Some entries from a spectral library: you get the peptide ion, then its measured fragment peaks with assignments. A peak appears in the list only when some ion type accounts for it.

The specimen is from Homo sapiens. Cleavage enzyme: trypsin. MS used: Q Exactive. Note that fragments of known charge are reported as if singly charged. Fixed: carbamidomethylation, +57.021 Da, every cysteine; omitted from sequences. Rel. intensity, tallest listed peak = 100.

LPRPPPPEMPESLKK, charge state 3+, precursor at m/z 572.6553
102.055 : 12 <Imm-E>
104.053 : 30 <Imm-M>
129.102 : 72 <y1-H2O>
130.086 : 17 <y1-NH3>
147.112 : 29 <y1>
175.118 : 26 <b3-H2O++>
211.144 : 8 <b2>
232.652 : 29 <b4++>
329.708 : 8 <b6++>
464.298 : 10 <b4>
475.322 : 8 <y4>
701.419 : 60 <y6>
832.458 : 17 <y7>
884.497 : 100 <b8>
961.492 : 10 <y8>
1015.533 : 22 <b9>
1058.550 : 35 <y9>
Chance of being right: 99%

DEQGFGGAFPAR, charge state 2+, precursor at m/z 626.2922
101.071 : 26 <Imm-Q>
102.055 : 6 <Imm-E>
120.080 : 31 <Imm-F>
129.065 : 2 <internal GA>
158.091 : 3 <y1-NH3>
175.118 : 15 <y1>
186.087 : 10 <internal QG>
217.081 : 26 <a2>
245.076 : 16 <b2>
326.181 : 3 <y3-NH3>
343.208 : 19 <y3>
355.125 : 3 <b3-H2O>
373.134 : 9 <b3>
412.144 : 4 <b4-H2O>
413.129 : 3 <b4-NH3>
430.157 : 27 <b4>
490.275 : 22 <y4>
559.213 : 2 <b5-H2O>
561.313 : 11 <y5>
618.334 : 29 <y6>
675.354 : 74 <y7>
822.422 : 34 <y8>
879.443 : 100 <y9>
990.477 : 9 <y10-NH3>
1007.500 : 21 <y10>
Chance of being right: 99%

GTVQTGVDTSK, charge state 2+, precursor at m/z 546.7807
101.071 : 22 <Imm-Q>
129.102 : 100 <y1-H2O>
130.086 : 20 <y1-NH3>
131.081 : 18 <a2>
147.112 : 47 <y1>
159.075 : 25 <b2>
240.133 : 39 <b3-H2O>
335.194 : 12 <y3>
373.166 : 10 <internal TGVD>
450.216 : 34 <y4>
458.737 : 14 <y9-H2O++>
459.233 : 11 <y9-NH3++>
588.293 : 12 <y6-H2O>
606.305 : 76 <y6>
707.353 : 66 <y7>
817.400 : 45 <y8-H2O>
818.384 : 44 <y8-NH3>
835.411 : 29 <y8>
934.473 : 18 <y9>
Chance of being right: 98%

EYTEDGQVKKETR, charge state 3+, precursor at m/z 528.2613
101.071 : 6 <Imm-Q>
102.055 : 12 <a1>
112.087 : 5 <Imm-R-NH3>
136.075 : 16 <Imm-Y>
175.118 : 16 <y1>
186.087 : 4 <internal GQ>
203.102 : 9 <internal TE-CO>
213.087 : 3 <internal TE-H2O>
231.097 : 5 <internal TE>
265.118 : 10 <a2>
276.166 : 6 <y2>
376.149 : 8 <b3-H2O>
405.204 : 9 <y3>
533.301 : 12 <y4>
637.324 : 3 <y11-NH3++>
661.398 : 7 <y5>
945.543 : 50 <y8>
1060.568 : 78 <y9>
1171.604 : 40 <y10-H2O>
1189.611 : 64 <y10>
1290.659 : 100 <y11>
Chance of being right: 99%